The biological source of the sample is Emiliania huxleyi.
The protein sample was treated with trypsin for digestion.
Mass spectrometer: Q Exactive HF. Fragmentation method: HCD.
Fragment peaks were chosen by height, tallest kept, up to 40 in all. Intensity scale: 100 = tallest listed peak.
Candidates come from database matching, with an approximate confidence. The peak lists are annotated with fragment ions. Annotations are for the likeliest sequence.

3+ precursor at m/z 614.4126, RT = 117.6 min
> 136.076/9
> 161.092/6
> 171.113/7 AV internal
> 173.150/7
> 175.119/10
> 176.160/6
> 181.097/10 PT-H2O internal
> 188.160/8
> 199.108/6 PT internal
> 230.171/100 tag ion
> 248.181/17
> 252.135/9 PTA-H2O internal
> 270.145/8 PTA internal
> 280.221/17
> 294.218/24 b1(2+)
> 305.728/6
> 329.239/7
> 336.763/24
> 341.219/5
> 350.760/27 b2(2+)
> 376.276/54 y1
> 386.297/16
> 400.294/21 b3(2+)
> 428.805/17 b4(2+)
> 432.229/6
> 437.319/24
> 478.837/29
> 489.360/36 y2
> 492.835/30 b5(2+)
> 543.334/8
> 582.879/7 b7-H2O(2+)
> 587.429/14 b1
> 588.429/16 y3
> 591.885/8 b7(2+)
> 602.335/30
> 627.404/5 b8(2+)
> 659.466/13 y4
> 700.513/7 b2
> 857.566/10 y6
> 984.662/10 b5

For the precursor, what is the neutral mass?
The value is 1840.216 Da, the product of (m/z − 1.00728) and 3.

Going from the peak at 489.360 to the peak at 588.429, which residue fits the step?
Observed 99.069, residue mass 99.068, matched to valine (V).

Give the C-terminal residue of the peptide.
The residue is lysine (K).

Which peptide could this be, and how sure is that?
[TMT6plex]-K[TMT6plex]LVGQPTAVLK[TMT6plex] (very high, 99%)

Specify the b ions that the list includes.
b1, b2, b3, b4, b5, b7 and b8.

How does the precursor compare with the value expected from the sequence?
The calculated m/z is 614.4112, so the error is +2.2 ppm.